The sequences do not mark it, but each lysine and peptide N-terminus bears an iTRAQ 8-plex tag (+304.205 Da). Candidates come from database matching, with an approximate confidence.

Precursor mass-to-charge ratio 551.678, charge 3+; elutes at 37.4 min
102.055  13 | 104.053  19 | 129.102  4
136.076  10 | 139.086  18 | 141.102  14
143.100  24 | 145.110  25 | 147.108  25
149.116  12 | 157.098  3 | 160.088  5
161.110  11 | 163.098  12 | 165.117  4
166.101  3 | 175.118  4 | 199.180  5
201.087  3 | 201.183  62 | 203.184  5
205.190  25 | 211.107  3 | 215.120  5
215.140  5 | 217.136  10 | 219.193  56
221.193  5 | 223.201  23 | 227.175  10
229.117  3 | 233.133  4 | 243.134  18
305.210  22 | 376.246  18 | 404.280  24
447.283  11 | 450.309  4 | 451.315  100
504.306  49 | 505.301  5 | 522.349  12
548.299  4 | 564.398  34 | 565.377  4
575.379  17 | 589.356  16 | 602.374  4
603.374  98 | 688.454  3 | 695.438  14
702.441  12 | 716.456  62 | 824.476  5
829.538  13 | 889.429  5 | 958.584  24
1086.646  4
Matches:
* AAGVILEMIK (high)
Mods: only the fixed ones; Calculated mass: 1652.0156 Da; Cleavages seen: 9 of 9; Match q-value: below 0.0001; Precursor neutral mass: 1652.012 Da; Residues whose order the peaks leave open: none
Annotated peaks: 451.315 y1, 603.374 b4, 716.456 b5, 504.306 b3, 564.398 y2, 958.584 b7, 305.210 cleaved tag, 104.053 immonium M, 376.246 b1, 243.134 LE internal, 575.379 a4, 695.438 y3, 829.538 b6, 102.055 immonium E, 447.283 b2, 227.175 IL internal, 824.476 y4, 199.180 IL-CO internal, 129.102 GV-CO internal, 157.098 GV internal

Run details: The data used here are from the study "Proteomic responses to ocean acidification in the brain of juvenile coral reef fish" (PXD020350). Taxonomy: Acanthochromis polyacanthus. Sample details: material: whole brain; time: juvenile, 5 weeks old; extract: protein, tryptic peptides, SCX fractionated; mixed channels: control and elevated CO2 (short-term, long-term, inter-generational) for sensitive and tolerant parental phenotypes. Proteins were subjected to digestion with trypsin. The measurements were made on Q Exactive HF.